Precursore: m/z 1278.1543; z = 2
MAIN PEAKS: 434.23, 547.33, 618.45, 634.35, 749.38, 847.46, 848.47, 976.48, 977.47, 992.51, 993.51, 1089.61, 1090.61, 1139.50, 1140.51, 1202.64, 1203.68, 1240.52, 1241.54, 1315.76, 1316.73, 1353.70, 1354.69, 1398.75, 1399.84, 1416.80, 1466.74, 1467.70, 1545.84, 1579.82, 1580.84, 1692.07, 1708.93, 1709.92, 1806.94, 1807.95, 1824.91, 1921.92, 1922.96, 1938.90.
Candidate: [TMTpro]-ELANDELILTFGADDVVC[Carbamidomethyl]TR, 0.99
Elemental formula: C104[13C]7H180N26[15N]2O38S | Calculated monoisotopic mass: 2554.2910 Da | Matched intensity: 97% | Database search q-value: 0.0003 | Taxon: Homo sapiens | Stretches of unproven order: N4-D5, G12-A13, V16-R20
Labelled peaks:
- 434.23: b1
- 547.33: b2
- 618.45: b3
- 634.35: y5
- 749.38: y6
- 847.46: b5
- 848.47: b5 iso1
- 976.48: b6
- 977.47: b6 iso1
- 992.51: y9
- 993.51: y9 iso1
- 1089.61: b7
- 1090.61: b7 iso1
- 1139.50: y10
- 1140.51: y10 iso1
- 1202.64: b8
- 1203.68: b8 iso1
- 1240.52: y11
- 1241.54: y11 iso1
- 1315.76: b9
- 1316.73: b9 iso1
- 1353.70: y12
- 1354.69: y12 iso1
- 1398.75: b10-H2O
- 1399.84: b10-NH3
- 1416.80: b10
- 1466.74: y13
- 1467.70: y13 iso1
- 1545.84: b11-H2O
- 1579.82: y14
- 1580.84: y14 iso1
- 1692.07: b13
- 1708.93: y15
- 1709.92: y15 iso1
- 1806.94: b14
- 1807.95: b14 iso1
- 1921.92: b15
- 1922.96: b15 iso1

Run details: The sample derives from Homo sapiens. Digestion enzyme: trypsin. The instrument in this experiment was Orbitrap Eclipse; ions were fragmented by CID. Expect fragment mass errors of up to 0.5 m/z.